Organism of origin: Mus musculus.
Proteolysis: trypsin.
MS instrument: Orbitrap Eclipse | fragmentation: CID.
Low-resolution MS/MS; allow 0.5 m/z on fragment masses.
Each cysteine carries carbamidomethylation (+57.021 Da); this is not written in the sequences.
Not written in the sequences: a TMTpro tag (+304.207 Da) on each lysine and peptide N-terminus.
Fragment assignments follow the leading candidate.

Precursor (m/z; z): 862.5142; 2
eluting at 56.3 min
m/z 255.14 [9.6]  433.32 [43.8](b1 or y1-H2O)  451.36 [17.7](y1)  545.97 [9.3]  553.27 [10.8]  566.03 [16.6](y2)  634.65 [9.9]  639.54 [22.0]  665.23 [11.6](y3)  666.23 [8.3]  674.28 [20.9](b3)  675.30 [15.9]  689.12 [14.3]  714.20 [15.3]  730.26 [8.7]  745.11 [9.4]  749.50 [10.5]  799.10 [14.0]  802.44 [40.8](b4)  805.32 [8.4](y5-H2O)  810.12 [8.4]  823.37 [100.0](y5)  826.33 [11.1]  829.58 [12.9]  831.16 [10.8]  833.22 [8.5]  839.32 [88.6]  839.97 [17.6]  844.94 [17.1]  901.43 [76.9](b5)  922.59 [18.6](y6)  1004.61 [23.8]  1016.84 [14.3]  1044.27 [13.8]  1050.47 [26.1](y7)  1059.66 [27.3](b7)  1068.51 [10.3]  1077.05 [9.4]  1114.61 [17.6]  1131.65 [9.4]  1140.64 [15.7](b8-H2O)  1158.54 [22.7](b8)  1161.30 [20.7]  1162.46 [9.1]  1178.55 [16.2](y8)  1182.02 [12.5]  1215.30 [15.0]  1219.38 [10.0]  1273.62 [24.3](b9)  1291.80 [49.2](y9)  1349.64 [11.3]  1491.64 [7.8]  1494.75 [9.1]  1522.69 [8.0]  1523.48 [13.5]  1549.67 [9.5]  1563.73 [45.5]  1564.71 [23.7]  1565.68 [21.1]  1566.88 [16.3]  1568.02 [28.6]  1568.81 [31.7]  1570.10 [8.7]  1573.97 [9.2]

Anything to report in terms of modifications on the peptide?
Yes. Modification entry: formylation on S9.

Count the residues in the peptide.
It has 10 residues.

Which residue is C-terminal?
K (lysine).

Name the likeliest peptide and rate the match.
QLQQVGTVS(fo)K, 90%